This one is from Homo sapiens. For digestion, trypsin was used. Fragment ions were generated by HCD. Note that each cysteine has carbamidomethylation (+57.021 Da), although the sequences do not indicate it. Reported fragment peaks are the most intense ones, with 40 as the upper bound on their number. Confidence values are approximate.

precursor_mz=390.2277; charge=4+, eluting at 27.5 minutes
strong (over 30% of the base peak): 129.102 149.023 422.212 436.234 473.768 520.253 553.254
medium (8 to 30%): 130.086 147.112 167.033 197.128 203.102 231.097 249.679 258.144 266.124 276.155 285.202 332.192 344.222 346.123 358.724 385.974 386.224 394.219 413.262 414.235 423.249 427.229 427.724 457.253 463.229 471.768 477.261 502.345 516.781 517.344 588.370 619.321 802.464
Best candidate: RKQLTEDVAKLEK
Assignment confidence: 0.99
Runners-up: n/a
Modified residues: none
Formula: C67H120N20O22
Protein: Deubiquitinase OTUD6B (OTUD6B, Q8N6M0)
Position in protein: 45-57
Organism: Homo sapiens
What each peak is: 129.102 y1-H2O; 436.234 b7++; 588.370 y5; 147.112 y1; 130.086 y1-NH3; 258.144 y2-H2O; 385.974 precursor-NH3++++; 285.202 b2; 414.235 internal DVAK; 802.464 y7; 344.222 y6++; 427.724 b7-NH3++; 413.262 b3; 346.123 internal TED; 516.781 y9++; 386.224 precursor-NH3++++ 13C; 276.155 y2; 427.229 b7-H2O++; 457.253 y8-H2O++